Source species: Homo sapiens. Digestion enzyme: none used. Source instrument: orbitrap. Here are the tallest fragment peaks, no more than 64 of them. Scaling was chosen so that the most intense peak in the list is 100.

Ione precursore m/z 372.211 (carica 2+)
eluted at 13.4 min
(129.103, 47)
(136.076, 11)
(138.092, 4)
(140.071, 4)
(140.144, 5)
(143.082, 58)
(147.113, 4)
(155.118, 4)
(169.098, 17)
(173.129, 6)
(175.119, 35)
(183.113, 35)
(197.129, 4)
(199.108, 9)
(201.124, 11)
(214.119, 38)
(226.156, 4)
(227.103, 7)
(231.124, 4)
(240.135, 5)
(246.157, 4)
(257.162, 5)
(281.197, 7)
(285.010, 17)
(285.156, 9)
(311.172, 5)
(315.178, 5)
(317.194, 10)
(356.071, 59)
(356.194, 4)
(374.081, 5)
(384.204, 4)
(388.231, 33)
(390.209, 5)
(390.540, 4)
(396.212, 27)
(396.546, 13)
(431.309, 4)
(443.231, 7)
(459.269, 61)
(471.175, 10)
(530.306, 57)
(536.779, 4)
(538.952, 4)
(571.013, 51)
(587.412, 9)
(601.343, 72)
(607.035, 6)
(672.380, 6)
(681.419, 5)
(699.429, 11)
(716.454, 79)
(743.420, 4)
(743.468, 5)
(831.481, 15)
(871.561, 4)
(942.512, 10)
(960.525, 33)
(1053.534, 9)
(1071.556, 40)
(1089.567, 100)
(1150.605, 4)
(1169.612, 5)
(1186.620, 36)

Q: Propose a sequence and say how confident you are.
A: AAAAAAAAR 0.98

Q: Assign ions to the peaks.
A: b2 143.082; y1 175.119; b3 214.119; y2 246.157; a4 257.162; b4 285.156; y3 317.194; b5 356.194; y4 388.231; y5 459.269; y6 530.306; y7 601.343; y8 672.380; p 743.420